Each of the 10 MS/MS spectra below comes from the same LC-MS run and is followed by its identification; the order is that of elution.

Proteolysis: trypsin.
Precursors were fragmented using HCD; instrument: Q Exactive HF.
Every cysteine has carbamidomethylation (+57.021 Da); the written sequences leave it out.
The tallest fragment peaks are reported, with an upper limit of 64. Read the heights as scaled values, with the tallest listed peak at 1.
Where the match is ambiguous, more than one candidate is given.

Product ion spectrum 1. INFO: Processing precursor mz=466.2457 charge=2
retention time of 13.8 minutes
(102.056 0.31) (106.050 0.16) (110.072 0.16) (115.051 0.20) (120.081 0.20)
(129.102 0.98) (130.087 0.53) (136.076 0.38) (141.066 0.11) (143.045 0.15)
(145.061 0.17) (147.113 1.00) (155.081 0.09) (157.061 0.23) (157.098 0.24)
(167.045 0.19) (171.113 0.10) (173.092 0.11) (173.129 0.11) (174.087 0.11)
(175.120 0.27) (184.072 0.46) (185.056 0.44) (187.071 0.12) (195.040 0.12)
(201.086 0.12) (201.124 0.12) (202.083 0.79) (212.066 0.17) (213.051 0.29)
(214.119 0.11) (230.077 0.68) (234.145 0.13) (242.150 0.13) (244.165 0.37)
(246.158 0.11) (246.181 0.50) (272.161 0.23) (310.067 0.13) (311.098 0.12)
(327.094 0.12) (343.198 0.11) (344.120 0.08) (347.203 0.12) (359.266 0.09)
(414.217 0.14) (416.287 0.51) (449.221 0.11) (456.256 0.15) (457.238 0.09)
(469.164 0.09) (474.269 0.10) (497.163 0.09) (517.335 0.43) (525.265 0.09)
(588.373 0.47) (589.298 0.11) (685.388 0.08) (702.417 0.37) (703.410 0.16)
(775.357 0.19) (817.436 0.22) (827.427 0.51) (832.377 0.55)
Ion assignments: y1 +K 147.113, y2 +V 246.181, y3 +L 359.266, y4 +G 416.287, y5 +T 517.335, y6 +A 588.373, y7 +N 702.417, y8 +D 817.436, b2 +ND 230.077, b3 +N 344.120, y1-H2O 129.102, y1-NH3 130.087, y7-NH3 685.388, y7-NH3 2+ 343.198, b2-H2O 212.066, b2-NH3 213.051, b3-NH3 327.094, a2 202.083, prec-H2O 2+ 457.238, int. AT-H2O 155.081, int. GL 171.113, int. AT 173.092, int. TGL 272.161
Suggested sequence: NDNATGLVK 99%
Elemental formula: C38H66N12O15
Mass error: -0.2 ppm
Explained intensity: 51%

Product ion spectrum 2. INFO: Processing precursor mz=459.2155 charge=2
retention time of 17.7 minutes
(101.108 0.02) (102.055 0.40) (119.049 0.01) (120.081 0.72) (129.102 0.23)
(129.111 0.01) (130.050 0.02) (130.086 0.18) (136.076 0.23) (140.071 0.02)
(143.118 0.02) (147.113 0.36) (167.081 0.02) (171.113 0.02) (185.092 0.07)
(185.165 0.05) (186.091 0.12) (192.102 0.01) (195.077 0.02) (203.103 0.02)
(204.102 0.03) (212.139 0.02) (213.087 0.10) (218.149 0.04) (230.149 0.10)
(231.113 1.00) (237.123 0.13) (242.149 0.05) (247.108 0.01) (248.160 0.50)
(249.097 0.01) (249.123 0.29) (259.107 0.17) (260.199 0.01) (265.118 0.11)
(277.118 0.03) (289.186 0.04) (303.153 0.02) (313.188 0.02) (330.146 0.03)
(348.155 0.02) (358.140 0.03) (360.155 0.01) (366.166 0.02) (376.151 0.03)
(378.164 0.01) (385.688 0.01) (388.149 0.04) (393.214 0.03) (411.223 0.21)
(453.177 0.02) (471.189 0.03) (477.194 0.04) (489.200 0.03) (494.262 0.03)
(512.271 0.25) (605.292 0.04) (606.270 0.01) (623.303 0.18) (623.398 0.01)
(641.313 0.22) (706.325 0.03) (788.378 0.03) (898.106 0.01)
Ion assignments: y1 +K 147.113, y2 +T 248.160, y3 +Y 411.223, y4 +T 512.271, y5 +E 641.313, y6 +F 788.378, b2 +EF 277.118, y1-H2O 129.102, y1-NH3 130.086, y2-H2O 230.149, y3-H2O 393.214, y4-H2O 494.262, y5-H2O 623.303, y6-H2O 2+ 385.688, b2-H2O 259.107, b3-H2O 388.149, b4-H2O 489.200, a1 102.055, a2 249.123, a3 378.164, int. TY-CO 237.123, int. TY-H2O 247.108, int. TY 265.118, int. TYT-H2O 348.155, int. TYT 366.166, imm(K) 101.108, imm(F) 120.081, imm(Y) 136.076
Suggested sequence: EFETYTK 99%
Elemental formula: C42H60N8O15
Mass error: -1.5 ppm
Explained intensity: 69%

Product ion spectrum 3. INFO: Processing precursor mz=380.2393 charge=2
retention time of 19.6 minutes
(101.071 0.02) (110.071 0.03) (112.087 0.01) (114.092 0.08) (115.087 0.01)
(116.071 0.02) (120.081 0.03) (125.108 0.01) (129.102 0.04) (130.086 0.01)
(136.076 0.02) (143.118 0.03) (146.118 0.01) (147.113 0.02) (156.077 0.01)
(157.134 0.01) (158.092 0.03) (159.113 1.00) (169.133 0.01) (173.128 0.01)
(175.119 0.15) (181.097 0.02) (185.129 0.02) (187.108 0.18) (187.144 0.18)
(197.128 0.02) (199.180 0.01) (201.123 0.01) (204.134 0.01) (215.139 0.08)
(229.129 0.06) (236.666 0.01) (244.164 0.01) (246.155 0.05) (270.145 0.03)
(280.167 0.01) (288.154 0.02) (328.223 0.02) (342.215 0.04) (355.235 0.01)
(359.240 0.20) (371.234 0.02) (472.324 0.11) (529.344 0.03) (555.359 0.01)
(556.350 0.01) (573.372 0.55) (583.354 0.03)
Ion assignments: y1 +R 175.119, y2 +A 246.155, y3 +I 359.240, y4 +I 472.324, y4 2+ 236.666, y5 +T 573.372, b2 +SV 187.108, b3 +T 288.154, y1-NH3 158.092, y2-NH3 229.129, y3-NH3 342.215, y5-H2O 555.359, y5-NH3 556.350, b3-H2O 270.145, a2 159.113, prec-H2O 2+ 371.234, int. IA-CO 157.134, int. VT-CO 173.128, int. IA 185.129, int. TI-CO 187.144, int. TI-H2O 197.128, int. VT 201.123, int. TI 215.139, int. TII 328.223, imm(R-NH3) 112.087
Suggested sequence: SVTIIAR 99%
Elemental formula: C33H62N10O10
Mass error: -1.3 ppm
Explained intensity: 85%

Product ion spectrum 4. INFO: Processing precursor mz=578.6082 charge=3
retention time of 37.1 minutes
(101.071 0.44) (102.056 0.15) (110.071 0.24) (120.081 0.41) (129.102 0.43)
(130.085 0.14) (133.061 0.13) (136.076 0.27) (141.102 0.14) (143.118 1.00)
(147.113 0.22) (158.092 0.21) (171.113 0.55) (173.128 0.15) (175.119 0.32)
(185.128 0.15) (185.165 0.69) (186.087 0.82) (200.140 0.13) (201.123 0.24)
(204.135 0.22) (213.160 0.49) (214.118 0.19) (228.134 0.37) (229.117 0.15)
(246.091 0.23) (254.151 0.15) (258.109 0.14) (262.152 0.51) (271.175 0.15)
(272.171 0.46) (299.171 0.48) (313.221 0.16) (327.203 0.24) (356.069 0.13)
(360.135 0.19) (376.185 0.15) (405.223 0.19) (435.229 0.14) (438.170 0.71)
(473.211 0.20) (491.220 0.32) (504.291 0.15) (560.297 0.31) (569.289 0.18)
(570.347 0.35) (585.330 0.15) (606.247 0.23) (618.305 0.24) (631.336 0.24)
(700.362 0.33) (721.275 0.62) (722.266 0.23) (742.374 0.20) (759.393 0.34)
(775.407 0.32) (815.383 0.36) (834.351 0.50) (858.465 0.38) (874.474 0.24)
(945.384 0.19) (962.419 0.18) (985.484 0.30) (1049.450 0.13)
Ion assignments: y1 +R 175.119, y2 +S 262.152, y4 +ND 491.220, y5 +D 606.247, y6 +D 721.275, y7 +L 834.351, y8 +Q 962.419, y9 +S 1049.450, b2 +IV 213.160, b3 +N 327.203, y1-NH3 158.092, y4-H2O 473.211, y8-NH3 945.384, a2 185.165, int. NMN 360.135, imm(Q) 101.071
Suggested sequence: IVNMNLSQLDDNDSR 99%
Elemental formula: C69H116N22O28S
Mass error: -1.3 ppm
Explained intensity: 29%

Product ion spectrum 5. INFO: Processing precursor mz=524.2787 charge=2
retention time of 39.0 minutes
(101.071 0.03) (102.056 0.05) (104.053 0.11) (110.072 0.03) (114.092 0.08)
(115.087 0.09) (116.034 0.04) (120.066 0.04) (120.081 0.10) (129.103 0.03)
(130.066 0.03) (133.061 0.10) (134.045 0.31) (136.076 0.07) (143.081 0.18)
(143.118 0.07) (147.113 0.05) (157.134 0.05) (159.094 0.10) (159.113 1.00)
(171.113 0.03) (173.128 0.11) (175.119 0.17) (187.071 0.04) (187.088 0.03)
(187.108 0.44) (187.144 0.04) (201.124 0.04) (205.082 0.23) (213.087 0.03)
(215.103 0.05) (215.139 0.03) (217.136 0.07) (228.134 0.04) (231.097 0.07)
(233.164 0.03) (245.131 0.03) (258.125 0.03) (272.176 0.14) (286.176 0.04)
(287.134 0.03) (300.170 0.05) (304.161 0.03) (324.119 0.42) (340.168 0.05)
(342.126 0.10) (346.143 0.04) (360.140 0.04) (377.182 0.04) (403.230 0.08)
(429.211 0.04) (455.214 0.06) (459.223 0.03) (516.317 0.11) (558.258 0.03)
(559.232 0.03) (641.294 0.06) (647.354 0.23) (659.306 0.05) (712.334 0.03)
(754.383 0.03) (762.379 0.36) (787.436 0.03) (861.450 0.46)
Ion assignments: y1 +R 175.119, y2 +E 304.161, y3 +V 403.230, y4 +I 516.317, y5 +M 647.354, y6 +D 762.379, y7 +V 861.450, b2 +SV 187.108, b3 +V 286.176, y2-NH3 287.134, a2 159.113, int. VD 215.103, int. MI-CO 217.136, int. MI 245.131, int. VDM 346.143, imm(E) 102.056, imm(M) 104.053
Suggested sequence: SVVDMIVER 99%
Elemental formula: C44H78N12O15S
Mass error: -0.2 ppm
Explained intensity: 50%

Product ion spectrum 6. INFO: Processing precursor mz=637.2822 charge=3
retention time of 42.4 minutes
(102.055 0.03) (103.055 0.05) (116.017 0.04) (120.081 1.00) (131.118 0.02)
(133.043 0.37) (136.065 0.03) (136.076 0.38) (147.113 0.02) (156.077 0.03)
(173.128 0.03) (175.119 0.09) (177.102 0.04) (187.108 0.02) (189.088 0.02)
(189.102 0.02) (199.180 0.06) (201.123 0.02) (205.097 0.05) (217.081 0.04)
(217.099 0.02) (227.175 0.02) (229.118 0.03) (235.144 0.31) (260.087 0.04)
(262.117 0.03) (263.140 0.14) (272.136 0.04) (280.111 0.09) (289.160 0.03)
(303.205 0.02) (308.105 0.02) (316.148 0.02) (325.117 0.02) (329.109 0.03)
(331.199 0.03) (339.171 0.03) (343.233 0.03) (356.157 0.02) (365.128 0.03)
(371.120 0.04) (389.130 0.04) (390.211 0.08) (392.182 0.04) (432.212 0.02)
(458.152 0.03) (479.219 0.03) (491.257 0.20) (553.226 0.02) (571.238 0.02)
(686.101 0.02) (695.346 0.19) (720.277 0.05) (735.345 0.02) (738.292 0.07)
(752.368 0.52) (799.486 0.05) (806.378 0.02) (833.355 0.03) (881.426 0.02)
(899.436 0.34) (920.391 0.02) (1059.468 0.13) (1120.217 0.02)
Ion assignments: y1 +R 175.119, y2 +N 289.160, y3 +T 390.211, y4 +T 491.257, y6 +GF 695.346, y7 +G 752.368, y8 +F 899.436, y9 +C 1059.468, b2 +YV 263.140, b3 +E 392.182, b4 +S 479.219, b7 +GDS 738.292, y2-NH3 272.136, y6-H2O 2+ 339.171, y7-NH3 735.345, y8-H2O 881.426, b7-H2O 720.277, a2 235.144, int. SL-CO 173.128, int. FG-CO 177.102, int. ES-CO 189.088, int. SL 201.123, int. FG 205.097, int. ES 217.081, int. VE 229.118, int. SGD 260.087, int. FGG 262.117, int. CF-CO 280.111, int. CF 308.105, int. VES 316.148, int. CFG 365.128, int. ESGD 389.130, imm(E) 102.055, imm(F) 120.081, imm(C(cam)) 133.043, imm(Y) 136.076
Suggested sequence: YVESGDSLCFGGFTTNR 99%
Elemental formula: C82H120N22O29S
Mass error: -3.4 ppm
Explained intensity: 86%

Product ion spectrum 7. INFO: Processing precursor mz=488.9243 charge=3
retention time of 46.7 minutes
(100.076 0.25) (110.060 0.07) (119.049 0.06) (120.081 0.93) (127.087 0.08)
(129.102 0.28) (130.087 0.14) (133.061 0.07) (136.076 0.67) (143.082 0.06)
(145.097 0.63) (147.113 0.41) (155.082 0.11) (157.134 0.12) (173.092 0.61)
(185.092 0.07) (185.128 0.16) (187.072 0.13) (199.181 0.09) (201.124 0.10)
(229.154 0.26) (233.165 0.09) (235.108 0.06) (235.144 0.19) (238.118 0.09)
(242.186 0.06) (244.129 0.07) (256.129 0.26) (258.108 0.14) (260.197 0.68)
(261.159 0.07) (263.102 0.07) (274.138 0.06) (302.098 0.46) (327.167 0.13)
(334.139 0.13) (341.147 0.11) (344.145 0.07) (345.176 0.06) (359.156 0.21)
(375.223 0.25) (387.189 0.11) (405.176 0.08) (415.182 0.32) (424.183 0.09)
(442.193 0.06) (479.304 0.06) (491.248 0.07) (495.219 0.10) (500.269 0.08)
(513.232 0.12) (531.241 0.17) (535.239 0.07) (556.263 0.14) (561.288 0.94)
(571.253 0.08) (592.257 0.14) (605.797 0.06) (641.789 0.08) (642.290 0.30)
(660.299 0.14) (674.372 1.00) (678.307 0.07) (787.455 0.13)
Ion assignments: y1 +K 147.113, y2 +L 260.197, y3 +D 375.223, y5 +AD 561.288, y6 +I 674.372, y7 +I 787.455, b2 +AT 173.092, b3 +T 274.138, b4 +A 345.176, b6 +AD 531.241, b7 +F 678.307, y1-H2O 129.102, y1-NH3 130.087, y2-H2O 242.186, b2-H2O 155.082, b3-H2O 256.129, b4-H2O 327.167, b6-H2O 513.232, b7-H2O 660.299, a2 145.097, int. AA 143.082, int. IA-CO 157.134, int. IA 185.128, int. AD 187.072, int. FI-CO 233.165, int. DF-CO 235.108, int. TAA 244.129, int. AAD 258.108, int. FI 261.159, int. DF 263.102, int. ADD 302.098, int. ADF 334.139, int. DDL 344.145, int. TAAD 359.156, int. AADF 405.176, int. IADD 415.182, imm(F) 120.081
Suggested sequence: ATTAADFIIADDLK 99%
Elemental formula: C65H105N15O23
Mass error: +0.2 ppm
Explained intensity: 73%

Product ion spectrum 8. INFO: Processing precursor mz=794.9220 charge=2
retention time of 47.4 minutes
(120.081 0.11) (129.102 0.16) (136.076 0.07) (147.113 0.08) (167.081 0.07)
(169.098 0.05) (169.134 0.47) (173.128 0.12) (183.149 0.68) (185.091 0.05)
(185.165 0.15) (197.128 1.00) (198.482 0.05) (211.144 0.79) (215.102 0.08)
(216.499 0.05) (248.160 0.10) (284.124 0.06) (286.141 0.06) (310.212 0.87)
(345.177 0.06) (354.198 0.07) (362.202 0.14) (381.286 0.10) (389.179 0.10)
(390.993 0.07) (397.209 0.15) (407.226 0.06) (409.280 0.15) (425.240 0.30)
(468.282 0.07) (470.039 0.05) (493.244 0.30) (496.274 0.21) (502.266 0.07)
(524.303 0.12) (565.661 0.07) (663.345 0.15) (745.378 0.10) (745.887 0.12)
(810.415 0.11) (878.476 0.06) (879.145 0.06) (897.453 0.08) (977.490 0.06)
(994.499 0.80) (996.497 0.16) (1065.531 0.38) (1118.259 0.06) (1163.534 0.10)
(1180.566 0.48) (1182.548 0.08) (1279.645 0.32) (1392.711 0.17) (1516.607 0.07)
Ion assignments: y1 +K 147.113, y2 +T 248.160, y3 +N 362.202, y4 +M 493.244, y6 +GI 663.345, y7 +F 810.415, y8 +S 897.453, y9 +P 994.499, y10 +A 1065.531, y11 +D 1180.566, y12 +V 1279.645, y13 +L 1392.711, y14 2+ +P 745.378, b2 +VP 197.128, b3 +L 310.212, b4 +V 409.280, b5 +D 524.303, y1-H2O 129.102, y3-NH3 345.177, y11-NH3 1163.534, a2 169.134, a4 381.286, int. PS-H2O 167.081, int. AP 169.098, int. PL-CO 183.149, int. PS 185.091, int. PL 211.144, int. VD 215.102, int. DAP 284.124, int. VDA 286.141, int. PSFG 389.179, int. PLVD 425.240, int. PLVDA 496.274, int. PSFGI 502.266, imm(F) 120.081
Suggested sequence: VPLVDAPSFGIMNTK 99%
Elemental formula: C72H117N17O21S
Mass error: -2.3 ppm
Explained intensity: 84%

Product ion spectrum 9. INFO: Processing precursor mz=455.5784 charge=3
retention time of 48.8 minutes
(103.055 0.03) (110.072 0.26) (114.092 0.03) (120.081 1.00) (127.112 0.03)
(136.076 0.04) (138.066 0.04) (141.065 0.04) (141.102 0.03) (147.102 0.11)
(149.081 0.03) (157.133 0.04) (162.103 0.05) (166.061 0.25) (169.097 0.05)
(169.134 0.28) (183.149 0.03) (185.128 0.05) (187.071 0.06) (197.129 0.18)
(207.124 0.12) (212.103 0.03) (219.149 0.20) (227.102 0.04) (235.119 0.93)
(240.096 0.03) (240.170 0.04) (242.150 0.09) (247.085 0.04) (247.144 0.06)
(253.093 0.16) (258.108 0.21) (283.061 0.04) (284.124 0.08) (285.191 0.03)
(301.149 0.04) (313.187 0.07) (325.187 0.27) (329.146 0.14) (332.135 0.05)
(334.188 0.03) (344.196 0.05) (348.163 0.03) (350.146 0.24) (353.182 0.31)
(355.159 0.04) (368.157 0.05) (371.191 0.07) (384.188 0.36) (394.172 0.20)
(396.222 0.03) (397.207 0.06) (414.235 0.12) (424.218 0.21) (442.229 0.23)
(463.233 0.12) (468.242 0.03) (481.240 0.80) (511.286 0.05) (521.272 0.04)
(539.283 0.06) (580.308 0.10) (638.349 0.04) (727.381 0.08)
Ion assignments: y3 +HDL 384.188, y4 +P 481.240, y5 +V 580.308, y6 +F 727.381, b2 +EG 187.071, b3 +A 258.108, b4 +L 371.191, b5 +A 442.229, b6 +P 539.283, b7 +V 638.349, y1-H2O 114.092, y4-H2O 463.233, b3-H2O 240.096, b4-H2O 353.182, b5-H2O 424.218, b6-H2O 521.272, a5 414.235, a6 511.286, int. AP-CO 141.102, int. AL-CO 157.133, int. AP 169.097, int. PV-CO 169.134, int. AL 185.128, int. PV 197.129, int. PH-CO 207.124, int. VF-CO 219.149, int. PH 235.119, int. GAL 242.150, int. VF 247.144, int. HD 253.093, int. GALA 313.187, int. VPH 334.188, int. PVF 344.196, int. PHD 350.146, imm(H) 110.072, imm(F) 120.081
Suggested sequence: EGALAPVFVPHDL 99%
Elemental formula: C64H97N15O18
Mass error: -0.2 ppm
Explained intensity: 78%

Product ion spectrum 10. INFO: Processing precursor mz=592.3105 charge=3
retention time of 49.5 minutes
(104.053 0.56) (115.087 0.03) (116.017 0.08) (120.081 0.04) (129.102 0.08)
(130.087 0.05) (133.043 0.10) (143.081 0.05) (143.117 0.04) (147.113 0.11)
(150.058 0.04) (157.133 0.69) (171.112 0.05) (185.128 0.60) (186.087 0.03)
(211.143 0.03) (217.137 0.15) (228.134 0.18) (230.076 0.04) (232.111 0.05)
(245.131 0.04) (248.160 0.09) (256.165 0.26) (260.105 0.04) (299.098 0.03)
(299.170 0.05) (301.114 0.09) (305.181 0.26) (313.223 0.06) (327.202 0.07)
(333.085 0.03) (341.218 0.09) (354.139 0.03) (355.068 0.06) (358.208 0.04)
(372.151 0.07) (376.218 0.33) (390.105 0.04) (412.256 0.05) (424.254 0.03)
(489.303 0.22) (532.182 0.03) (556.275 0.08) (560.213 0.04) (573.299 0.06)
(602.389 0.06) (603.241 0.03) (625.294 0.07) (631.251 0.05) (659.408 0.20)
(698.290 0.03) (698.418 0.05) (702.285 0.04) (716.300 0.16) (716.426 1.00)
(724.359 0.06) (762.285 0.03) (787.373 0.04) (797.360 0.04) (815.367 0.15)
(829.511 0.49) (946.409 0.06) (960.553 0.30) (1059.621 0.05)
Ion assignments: y1 +K 147.113, y2 +T 248.160, y3 +G 305.181, y4 +A 376.218, y5 +L 489.303, y6 +L 602.389, y7 +G 659.408, y8 +G 716.426, y9 +L 829.511, y10 +M 960.553, y11 +V 1059.621, b2 +AL 185.128, b3 +A 256.165, b4 +A 327.202, b7 +GGD 556.275, b8 +C 716.300, b9 +V 815.367, b10 +M 946.409, y1-H2O 129.102, y1-NH3 130.087, y4-H2O 358.208, y8-H2O 698.418, b8-H2O 698.290, b9-H2O 797.360, a2 157.133, a9 787.373, int. AA-CO 115.087, int. AA 143.081, int. LG-CO 143.117, int. LG 171.112, int. AGG 186.087, int. ML-CO 217.137, int. LGG 228.134, int. GGD 230.076, int. CV-CO 232.111, int. ML 245.131, int. CV 260.105, int. AGGD 301.114, int. GDC 333.085, int. LGGL 341.218, int. GGDC 390.105, imm(M) 104.053, imm(C(cam)) 133.043
Suggested sequence: ALAAGGDCVMLGGLLAGTK 99%
Elemental formula: C75H131N21O24S2
Mass error: -1.2 ppm
Explained intensity: 88%